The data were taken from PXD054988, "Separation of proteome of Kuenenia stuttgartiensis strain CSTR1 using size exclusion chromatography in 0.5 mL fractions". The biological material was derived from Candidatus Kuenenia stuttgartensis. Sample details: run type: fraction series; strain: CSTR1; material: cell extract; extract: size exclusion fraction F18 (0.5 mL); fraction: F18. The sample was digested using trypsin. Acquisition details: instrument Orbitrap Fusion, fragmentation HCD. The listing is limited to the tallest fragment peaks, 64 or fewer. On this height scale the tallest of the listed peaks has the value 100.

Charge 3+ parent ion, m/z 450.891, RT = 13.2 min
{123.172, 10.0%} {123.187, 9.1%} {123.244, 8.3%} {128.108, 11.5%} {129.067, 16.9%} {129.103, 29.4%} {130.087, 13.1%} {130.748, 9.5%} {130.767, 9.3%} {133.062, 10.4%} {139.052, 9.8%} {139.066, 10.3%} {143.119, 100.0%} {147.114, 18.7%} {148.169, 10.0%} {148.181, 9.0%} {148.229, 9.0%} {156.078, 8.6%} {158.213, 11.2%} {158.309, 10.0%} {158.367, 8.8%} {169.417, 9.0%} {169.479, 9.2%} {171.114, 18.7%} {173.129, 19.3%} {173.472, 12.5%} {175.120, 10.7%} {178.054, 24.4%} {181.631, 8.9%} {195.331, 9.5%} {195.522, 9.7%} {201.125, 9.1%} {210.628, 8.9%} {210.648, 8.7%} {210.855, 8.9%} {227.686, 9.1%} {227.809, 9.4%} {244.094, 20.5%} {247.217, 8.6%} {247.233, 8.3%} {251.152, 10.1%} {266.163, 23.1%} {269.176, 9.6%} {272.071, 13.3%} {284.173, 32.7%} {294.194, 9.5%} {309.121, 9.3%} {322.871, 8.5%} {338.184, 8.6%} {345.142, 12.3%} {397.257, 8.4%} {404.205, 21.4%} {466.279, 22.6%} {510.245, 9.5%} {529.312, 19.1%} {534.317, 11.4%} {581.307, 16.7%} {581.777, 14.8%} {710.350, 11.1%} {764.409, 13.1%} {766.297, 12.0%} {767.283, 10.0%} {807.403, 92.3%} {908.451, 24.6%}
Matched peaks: 147.114: y1 +K; 284.173: y2 +H; 397.257: y3 +I; 534.317: y4 +H; 764.409: y6 +TE; 171.114: b2 +AV; 129.103: y1-H2O; 130.087: y1-NH3; 266.163: y2-H2O; 581.777: y9-H2O^2+; 143.119: a2
Possible identities: {"AVQC(+57.02)QTEHIHK": "99%"}
Molecular formula: C56H91N19O18S
Bonds covered: 6 of 10
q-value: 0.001
Order taken from the database: A1-V2, Q3-Q5, T6-E7
Probable co-eluting peptide: VTDQTPEDKYR, 3+, precursor 451.22. Ions: 175.120: y1; 201.125: b2; 338.184: y2; 466.279: y3; 581.307: y4; 710.350: y5; 807.403: y6; 908.451: y7